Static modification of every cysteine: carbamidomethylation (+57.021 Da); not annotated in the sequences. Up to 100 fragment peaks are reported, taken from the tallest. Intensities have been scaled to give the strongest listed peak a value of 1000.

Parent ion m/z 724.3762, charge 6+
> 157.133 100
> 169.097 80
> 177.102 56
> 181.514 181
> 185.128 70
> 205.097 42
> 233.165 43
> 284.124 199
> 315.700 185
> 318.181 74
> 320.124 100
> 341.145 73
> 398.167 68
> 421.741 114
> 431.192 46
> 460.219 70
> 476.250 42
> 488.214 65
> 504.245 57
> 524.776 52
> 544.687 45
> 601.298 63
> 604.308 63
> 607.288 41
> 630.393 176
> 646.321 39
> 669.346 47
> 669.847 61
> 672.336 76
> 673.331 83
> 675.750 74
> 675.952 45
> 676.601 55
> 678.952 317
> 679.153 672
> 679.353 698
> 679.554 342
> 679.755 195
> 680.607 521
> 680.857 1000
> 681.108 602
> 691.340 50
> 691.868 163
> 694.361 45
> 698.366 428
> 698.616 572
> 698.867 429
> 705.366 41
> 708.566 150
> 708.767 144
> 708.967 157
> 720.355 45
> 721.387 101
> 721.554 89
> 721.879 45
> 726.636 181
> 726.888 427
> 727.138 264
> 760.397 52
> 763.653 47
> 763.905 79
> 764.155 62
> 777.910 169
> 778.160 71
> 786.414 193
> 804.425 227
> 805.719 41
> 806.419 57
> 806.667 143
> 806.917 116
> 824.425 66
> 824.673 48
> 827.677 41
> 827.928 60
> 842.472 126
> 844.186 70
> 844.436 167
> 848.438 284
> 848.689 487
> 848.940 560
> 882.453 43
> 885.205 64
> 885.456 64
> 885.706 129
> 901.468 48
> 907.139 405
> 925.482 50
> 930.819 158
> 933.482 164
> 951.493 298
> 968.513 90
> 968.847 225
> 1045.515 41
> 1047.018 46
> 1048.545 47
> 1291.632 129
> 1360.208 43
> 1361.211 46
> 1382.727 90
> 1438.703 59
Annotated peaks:
- 157.133: a2
- 185.128: b2
- 284.124: internal PAD
- 315.700: y5²⁺
- 318.181: internal GFL
- 320.124: internal DGF
- 341.145: internal PADG
- 398.167: internal PGQD
- 421.741: y7²⁺
- 431.192: internal FPAD
- 476.250: internal QFSI
- 488.214: internal PADGF
- 601.298: internal PADGFL
- 604.308: b6
- 630.393: y5
- 673.331: b7-H2O
- 691.340: b7
- 691.868: y12²⁺
- 760.397: y13²⁺
- 786.414: b8-H2O
- 804.425: b8
- 842.472: y7
- 907.139: y24³⁺
- 925.482: y16-NH3²⁺
- 930.819: y25³⁺
- 933.482: b9-H2O
- 951.493: b9
- 968.513: y26³⁺
- 968.847: y26³⁺ 13C
- 1048.545: b10
- 1291.632: b13
- 1360.208: y24²⁺
- 1382.727: y12
- 1438.703: b14
Proposed peptides:
* ALGSQFSIFPADGFLAPGQDVKLDVTFHPTEVNPDIRVDK - fairly confident
Mods: none | Theoretical neutral mass: 4340.2117 Da | Cleavages seen: 14 of 39 | Protein: Uncharacterized protein (CHLRE_01g025400v5, A0A2K3E6E5) | Protein positions: 4358-4397 | Organism: Chlamydomonas reinhardtii

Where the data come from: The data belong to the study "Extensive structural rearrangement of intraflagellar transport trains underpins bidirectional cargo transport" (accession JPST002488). In terms of species, the sample is from Chlamydomonas reinhardtii. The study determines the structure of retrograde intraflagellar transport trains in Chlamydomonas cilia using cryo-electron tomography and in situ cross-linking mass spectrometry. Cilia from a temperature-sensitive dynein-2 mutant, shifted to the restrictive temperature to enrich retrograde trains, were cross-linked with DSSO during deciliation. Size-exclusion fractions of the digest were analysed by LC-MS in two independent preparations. Sample details: strain: CC-4422 (dhc1b-3, mt+); genotype: dhc1b-3 temperature-sensitive dynein-2 heavy chain mutant; material: cilia; treatment: 34 °C for 10 hours, in situ DSSO cross-linking; medium: Tris-acetate-phosphate (TAP); extract: DSSO cross-linked peptides, size exclusion chromatography fraction; fraction: SEC B2. Digestion of the proteins employed trypsin. Spectrometer: Orbitrap Eclipse.